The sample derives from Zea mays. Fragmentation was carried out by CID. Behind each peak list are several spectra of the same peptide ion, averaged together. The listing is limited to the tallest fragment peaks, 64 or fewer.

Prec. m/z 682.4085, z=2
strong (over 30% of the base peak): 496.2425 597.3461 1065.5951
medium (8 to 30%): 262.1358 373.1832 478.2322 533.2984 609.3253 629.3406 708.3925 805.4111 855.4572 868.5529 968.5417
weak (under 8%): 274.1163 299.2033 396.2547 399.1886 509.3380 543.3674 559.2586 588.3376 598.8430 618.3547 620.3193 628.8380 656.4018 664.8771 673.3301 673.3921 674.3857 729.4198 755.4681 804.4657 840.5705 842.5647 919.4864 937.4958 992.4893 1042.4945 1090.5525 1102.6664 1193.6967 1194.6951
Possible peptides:
#1 GLKPLFVIPHDK (confident)
Elemental formula: C66H106N16O15
Calculated mass: 1362.8024 Da
Explained intensity: 75%
Residues the ladder does not order: G1-L2, D11-K12
Fragment ions: 262.1358 [y2+], 299.2033 [b3+], 396.2547 [b4+], 399.1886 [y3+], 478.2322 [y4-H2O+], 496.2425 [y4+], 509.3380 [b5+], 533.2984 [y9++], 588.3376 [y10-H2O++], 597.3461 [y10++], 609.3253 [y5+], 656.4018 [b6+], 673.3921 [prec-H2O++], 708.3925 [y6+], 755.4681 [b7+], 855.4572 [y7+], 868.5529 [b8+], 968.5417 [y8+], 1065.5951 [y9+], 1102.6664 [b10+], 1193.6967 [y10+], 1194.6951 [y10+ M+1]